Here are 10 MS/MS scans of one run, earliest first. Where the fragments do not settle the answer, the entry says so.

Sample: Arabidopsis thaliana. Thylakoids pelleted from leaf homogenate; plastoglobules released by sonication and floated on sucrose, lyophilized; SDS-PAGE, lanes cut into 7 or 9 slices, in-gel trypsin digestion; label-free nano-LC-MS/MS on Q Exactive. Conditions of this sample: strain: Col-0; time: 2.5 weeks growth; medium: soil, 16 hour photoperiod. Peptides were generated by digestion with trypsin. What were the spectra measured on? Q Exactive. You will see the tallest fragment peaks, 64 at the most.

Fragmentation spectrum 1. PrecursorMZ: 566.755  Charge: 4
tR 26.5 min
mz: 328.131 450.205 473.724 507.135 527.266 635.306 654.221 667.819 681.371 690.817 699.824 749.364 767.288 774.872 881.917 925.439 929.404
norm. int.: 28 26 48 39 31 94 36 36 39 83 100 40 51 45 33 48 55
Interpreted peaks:
527.27  y9++
635.31  y11++
681.37  y6+
690.82  y12-H2O++
699.82  y12++
749.36  y13++
767.29  b6+
925.44  y8+
Candidates, best first:
- LFM[Oxidation]DEDVETDKDEASTM[Oxidation]KK, 90%
Molecular formula: C93H150N22O39S2

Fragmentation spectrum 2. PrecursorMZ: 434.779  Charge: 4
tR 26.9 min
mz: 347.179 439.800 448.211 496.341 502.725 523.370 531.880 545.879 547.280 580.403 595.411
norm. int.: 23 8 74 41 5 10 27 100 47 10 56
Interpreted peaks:
439.80  b8++
448.21  y4+
496.34  b9++
545.88  b10++
547.28  y5+
580.40  b5+
595.41  b11++
Candidates, best first:
- VRPVKKVALVVVTGDR, 90%
Molecular formula: C78H142N24O20

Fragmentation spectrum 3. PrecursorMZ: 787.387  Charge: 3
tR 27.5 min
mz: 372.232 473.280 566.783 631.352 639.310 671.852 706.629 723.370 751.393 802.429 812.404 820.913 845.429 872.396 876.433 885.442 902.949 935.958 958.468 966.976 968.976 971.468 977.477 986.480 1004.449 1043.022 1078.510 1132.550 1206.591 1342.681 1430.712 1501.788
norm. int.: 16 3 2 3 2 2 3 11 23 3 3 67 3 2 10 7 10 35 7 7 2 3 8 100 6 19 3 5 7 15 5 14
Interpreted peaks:
473.28  y4+
566.78  y10++
631.35  y6+
671.85  y12++
812.40  y15-NH3++
820.91  y15++
876.43  y16-H2O++
885.44  y16++
935.96  y17++
977.48  y18-H2O++
986.48  y18++
1004.45  y9+
1043.02  y19++
1132.55  y10+
1342.68  y12+
Candidates, best first:
- SSTITTEPNSPIKEEDASTPQK, 90%
Molecular formula: C98H162N26O41

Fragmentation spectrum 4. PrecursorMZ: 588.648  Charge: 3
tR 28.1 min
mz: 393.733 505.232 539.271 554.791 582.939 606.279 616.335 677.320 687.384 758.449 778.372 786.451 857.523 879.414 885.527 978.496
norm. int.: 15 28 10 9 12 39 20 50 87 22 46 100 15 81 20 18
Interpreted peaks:
393.73  b8++
505.23  y5+
539.27  y11++
606.28  y6+
616.34  b6+
677.32  y7+
687.38  b7+
758.45  a8+
778.37  y8+
786.45  b8+
857.52  a9+
879.41  y9+
885.53  b9+
978.50  y10+
Candidates, best first:
- RSTVTAAVVTTATGEGSR, 90%
Molecular formula: C71H126N24O28

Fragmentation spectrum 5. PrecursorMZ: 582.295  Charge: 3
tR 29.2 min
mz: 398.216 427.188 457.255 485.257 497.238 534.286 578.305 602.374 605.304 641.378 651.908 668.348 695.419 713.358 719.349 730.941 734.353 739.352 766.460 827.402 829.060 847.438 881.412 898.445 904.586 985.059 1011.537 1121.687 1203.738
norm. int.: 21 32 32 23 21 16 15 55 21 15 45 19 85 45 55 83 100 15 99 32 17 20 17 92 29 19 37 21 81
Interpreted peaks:
398.22  y3+
605.30  b6+
713.36  y6+
719.35  y13++
734.35  b7+
827.40  y7+
847.44  b8+
881.41  y8-NH3+
898.45  y8+
1011.54  y9+
Candidates, best first:
- GHIPEAEIANDLSHNK, 90%
Molecular formula: C74H117N23O26

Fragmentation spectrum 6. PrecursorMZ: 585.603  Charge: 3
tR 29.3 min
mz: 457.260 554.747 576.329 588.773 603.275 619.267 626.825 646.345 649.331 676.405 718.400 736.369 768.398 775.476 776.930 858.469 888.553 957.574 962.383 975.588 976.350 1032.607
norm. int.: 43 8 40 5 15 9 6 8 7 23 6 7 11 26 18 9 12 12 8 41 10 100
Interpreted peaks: nothing assigned
Candidates, best first: unassigned

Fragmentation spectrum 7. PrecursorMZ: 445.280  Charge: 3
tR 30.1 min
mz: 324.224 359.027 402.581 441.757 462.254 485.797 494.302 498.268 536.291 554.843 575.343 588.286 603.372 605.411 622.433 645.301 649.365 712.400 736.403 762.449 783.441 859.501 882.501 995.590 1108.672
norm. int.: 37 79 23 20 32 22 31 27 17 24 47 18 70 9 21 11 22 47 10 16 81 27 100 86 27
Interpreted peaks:
402.58  y11+++
441.76  y8++
462.25  y4+
485.80  b9-NH3++
494.30  b9++
554.84  y10++
575.34  y5+
603.37  y11++
605.41  b6-NH3+
622.43  b6+
712.40  y6+
783.44  y7+
882.50  y8+
995.59  y9+
1108.67  y10+
Candidates, best first:
- KPLIVAHLDLSK, 99%
Molecular formula: C62H108N16O16

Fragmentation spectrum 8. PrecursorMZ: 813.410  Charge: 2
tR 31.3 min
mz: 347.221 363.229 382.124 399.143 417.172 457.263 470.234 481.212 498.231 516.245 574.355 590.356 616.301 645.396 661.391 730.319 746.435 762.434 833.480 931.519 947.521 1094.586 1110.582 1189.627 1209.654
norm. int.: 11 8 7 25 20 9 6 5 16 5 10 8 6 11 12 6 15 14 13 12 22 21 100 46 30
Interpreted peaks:
417.17  b4+
498.23  b5-H2O+
516.25  b5+
590.36  y6+
661.39  y7+
762.43  y8+
833.48  y9+
947.52  y10+
1110.58  y11+
1209.65  y12+
Candidates, best first:
- SNNTVYNATASGIVSK, 90%
Molecular formula: C68H112N20O26; From protein: Cytochrome f (petA, A0A8F5V9E3)

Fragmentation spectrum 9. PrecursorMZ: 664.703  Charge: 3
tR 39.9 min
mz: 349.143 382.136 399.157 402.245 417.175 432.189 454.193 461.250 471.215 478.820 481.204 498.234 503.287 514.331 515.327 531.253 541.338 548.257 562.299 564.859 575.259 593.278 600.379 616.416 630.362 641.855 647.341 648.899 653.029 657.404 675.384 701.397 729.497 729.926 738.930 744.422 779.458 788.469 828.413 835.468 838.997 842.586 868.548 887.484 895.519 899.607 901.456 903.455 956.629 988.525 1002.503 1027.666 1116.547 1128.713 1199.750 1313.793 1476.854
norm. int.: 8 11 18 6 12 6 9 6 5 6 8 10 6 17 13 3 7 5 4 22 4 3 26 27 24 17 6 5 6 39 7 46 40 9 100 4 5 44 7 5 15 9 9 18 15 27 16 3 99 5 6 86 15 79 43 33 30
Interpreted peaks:
399.16  b4-H2O+
417.18  b4+
478.82  y9++
498.23  b5-H2O+
514.33  y10++
564.86  y11++
600.38  y12++
616.42  y5+
657.40  y13++
729.50  y6+
729.93  y14-H2O++
738.93  y14++
779.46  y15-H2O++
788.47  y15++
839.00  y16++
842.59  y7+
899.61  y8+
956.63  y9+
1027.67  y10+
1128.71  y11+
1199.75  y12+
1313.79  y13+
1476.85  y14+
Candidates, best first:
- SNNTVYNATAGGIISKILR, 99%
Molecular formula: C86H146N26O28

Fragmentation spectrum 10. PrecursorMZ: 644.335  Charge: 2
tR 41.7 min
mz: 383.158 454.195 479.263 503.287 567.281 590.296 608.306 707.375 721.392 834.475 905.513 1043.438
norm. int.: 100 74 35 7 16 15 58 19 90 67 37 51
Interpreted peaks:
383.16  b4+
454.20  b5+
479.26  y4+
503.29  internal LIEF
567.28  b6+
590.30  y5-H2O+
608.31  y5+
721.39  y6+
834.48  y7+
905.51  y8+
Candidates, best first:
- [Gln->pyro-Glu]-QAEAALIEFQGK, 90%
Molecular formula: C58H90N14O19